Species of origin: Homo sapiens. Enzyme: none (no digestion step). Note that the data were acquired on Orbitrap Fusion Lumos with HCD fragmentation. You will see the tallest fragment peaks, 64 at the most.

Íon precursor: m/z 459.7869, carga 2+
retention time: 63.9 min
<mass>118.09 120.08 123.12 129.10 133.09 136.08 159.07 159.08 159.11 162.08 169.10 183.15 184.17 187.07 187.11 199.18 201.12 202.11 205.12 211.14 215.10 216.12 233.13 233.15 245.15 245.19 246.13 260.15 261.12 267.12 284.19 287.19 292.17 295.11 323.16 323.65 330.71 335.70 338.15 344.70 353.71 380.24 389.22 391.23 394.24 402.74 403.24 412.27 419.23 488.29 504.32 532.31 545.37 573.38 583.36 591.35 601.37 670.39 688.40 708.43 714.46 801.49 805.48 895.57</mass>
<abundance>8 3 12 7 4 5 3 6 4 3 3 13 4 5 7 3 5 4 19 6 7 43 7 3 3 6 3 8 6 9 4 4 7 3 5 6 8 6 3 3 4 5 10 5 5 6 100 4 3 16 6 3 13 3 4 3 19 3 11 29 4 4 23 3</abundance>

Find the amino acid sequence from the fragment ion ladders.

The neutral mass calculated from the precursor m/z 459.7869 and charge 2+ is 917.559 Da.

The y ladder begins at 19.018 (water plus a proton) and is read from the C-terminus:
y1 118.09: +99.07 = V
y2 205.12: +87.03 = S
y(n) 545.37: +340.25 = a gap, left open
y(n) 708.43: +163.06 = Y
y(n) 805.48: +97.05 = P
Subtracting the last y ion from MH+: 113.09 = L/I

Take a proton (1.007) as the start and read the b series from the N-terminus:
b2 211.14: +210.13 = a gap (could be L/I + P, in either order)
b(n) 601.37: +390.23 = a gap, left open
b(n) 714.46: +113.09 = L/I
b(n) 801.49: +87.03 = S
Whole peptide (MH+, less water) minus the last b ion: 99.07 = V

Across the two ladders, b 601.37 to the complement of y 545.37: 227.17 = a gap (could be K + V, in either order)

So far the sequence reads LPY{227.17}LSV, with masses in place of the unread parts. Read L as L or I.

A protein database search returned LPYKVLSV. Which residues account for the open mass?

- KV: calculated 227.163, observed 227.17
Whole peptide: calculated 917.559 Da, measured 917.559.

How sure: 0.99
Peak labels: 118.09 [y1], 205.12 [y2], 545.37 [y5], 708.43 [y6], 805.48 [y7], 403.24 [y7^2], 211.14 [b2], 601.37 [b5], 714.46 [b6], 801.49 [b7], 187.11 [y2-H2O], 394.24 [y7-H2O^2], 583.36 [b5-H2O], 183.15 [a2], 573.38 [a5], 201.12 [internal LS], 233.13 [internal PY-CO], 261.12 [internal PY], 292.17 [internal YK], 389.22 [internal PYK], 391.23 [internal YKV], 488.29 [internal PYKV], 504.32 [internal YKVL], 688.40 [internal PYKVLS], 136.08 [immonium Y]